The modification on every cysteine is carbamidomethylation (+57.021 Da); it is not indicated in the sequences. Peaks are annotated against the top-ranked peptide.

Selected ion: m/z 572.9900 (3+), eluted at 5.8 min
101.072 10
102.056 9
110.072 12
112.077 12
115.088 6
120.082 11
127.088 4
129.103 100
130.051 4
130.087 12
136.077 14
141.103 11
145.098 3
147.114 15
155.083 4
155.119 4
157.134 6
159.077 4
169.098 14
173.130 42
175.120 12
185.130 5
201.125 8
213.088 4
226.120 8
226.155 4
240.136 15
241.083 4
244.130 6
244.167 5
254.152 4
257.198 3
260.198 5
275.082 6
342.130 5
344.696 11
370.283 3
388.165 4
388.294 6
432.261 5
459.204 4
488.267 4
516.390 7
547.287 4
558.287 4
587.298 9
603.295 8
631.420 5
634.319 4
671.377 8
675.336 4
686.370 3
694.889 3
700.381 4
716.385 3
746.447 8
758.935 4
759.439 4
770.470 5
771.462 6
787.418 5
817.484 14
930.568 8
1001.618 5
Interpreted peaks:
147.114 y_1+ +K
260.198 y_2+ +L
388.294 y_3+ +K
516.390 y_4+ +K
631.420 y_5+ +D
746.447 y_6+ +D
817.484 y_7+ +A
930.568 y_8+ +L
694.889 y_12++
758.935 y_13++ +K
201.125 b_2+ +TV
603.295 b_5+ +KNC
716.385 b_6+ +L
787.418 b_7+ +A
129.103 y_1-H2O+
130.087 y_1-NH3+
370.283 y_3-H2O+
686.370 y_12-NH3++
173.130 a_2+
388.165 internal NCL
459.204 internal NCLA
759.439 y_13++ isotope
ID: TVKNCLALADDKKLK, 0.90
Modifications: only the fixed ones
Calculated mass: 1715.9604 Da
Precursor mass error: -7.1 ppm
Bond coverage: 12 of 14
Source protein: Core histone macro-H2A.1 (MACROH2A1, O75367)
Measured neutral mass: 1715.948 Da
Order taken from the database: T1-V2, N4-C5

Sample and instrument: The sample originates from Homo sapiens. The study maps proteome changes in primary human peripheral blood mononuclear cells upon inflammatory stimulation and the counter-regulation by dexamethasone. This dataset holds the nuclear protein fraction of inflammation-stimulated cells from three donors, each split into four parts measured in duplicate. The sample: material: peripheral blood mononuclear cells; treatment: inflammatory stimulation; extract: nuclear proteins; method: Q Exactive LC-MS/MS. Proteolytic enzyme: trypsin. Ion dissociation was performed by HCD.